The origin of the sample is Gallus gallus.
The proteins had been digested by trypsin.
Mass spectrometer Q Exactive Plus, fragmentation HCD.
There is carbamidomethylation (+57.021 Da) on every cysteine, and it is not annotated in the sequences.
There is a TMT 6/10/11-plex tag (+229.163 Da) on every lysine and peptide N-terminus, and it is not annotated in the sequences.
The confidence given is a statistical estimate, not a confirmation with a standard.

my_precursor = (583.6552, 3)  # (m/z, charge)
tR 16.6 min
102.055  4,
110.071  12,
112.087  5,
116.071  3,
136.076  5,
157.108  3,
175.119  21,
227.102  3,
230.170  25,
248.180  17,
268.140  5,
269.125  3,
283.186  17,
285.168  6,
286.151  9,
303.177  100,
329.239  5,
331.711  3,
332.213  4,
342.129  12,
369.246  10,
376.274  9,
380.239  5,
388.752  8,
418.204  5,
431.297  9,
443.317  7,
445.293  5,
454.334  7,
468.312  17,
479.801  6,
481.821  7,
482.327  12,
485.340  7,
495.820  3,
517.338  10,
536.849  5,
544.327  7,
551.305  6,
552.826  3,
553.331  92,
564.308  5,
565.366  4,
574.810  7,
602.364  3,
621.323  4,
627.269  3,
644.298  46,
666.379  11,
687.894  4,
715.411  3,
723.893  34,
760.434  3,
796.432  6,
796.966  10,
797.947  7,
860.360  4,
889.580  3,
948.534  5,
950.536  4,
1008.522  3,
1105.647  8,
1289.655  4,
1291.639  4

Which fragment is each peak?
175.119 y1, 303.177 y2, 418.204 y3, 644.298 y5, 329.239 b1, 485.340 b2, 388.752 b5 2+, 889.580 b6, 445.293 b6 2+, 495.820 b7 2+, 1105.647 b8, 553.331 b8 2+, 666.379 b10 2+, 723.893 b11 2+, 157.108 y1-H2O, 285.168 y2-H2O, 286.151 y2-NH3, 627.269 y5-NH3, 468.312 b2-NH3, 565.366 b3-NH3, 283.186 b3-NH3 2+, 331.711 b4-NH3 2+, 380.239 b5-NH3 2+, 544.327 b8-H2O 2+, 227.102 PE internal, 342.129 DPE internal, 621.323 PPPLTD internal, 102.055 imm(E), 112.087 imm(R-NH3), 230.170 intact tag

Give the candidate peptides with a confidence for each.
VRPPPLTDPEDQR - almost certain

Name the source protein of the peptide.
Large ribosomal subunit protein mL64 (GADD45GIP1, A0A8V0XK47), residues 133 to 145.

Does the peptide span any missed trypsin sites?
There are none.